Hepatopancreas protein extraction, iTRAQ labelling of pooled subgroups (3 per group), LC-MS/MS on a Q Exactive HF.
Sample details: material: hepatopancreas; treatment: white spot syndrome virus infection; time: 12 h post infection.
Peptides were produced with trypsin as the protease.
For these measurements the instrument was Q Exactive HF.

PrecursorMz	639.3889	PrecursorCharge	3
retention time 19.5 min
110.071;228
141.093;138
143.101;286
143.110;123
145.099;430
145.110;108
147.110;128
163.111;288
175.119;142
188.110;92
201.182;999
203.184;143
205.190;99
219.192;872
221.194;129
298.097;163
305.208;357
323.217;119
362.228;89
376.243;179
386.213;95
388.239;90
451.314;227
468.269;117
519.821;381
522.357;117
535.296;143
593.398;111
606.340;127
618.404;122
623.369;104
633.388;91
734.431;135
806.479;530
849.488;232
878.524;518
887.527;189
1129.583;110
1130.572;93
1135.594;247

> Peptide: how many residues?
It has 10 residues.

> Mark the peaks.
451.31: y1 +K[iTRAQ8plex], 522.36: y2 +A, 593.40: y3 +A, 878.52: y6 +PST, 535.30: b2 +[iTRAQ8plex]-TE, 606.34: b3 +A, 519.82: b4^2 +K[iTRAQ8plex], 633.39: p-18^3

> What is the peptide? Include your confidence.
[iTRAQ8plex]-TEAK[iTRAQ8plex]PSTAAK[iTRAQ8plex]
Match probability: 0.99
Alternatives: nothing close

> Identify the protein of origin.
Large ribosomal subunit protein eL22 (C7M84_019519, A0A3R7NER9), residues 336 to 345.

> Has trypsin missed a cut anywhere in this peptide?
No site was missed.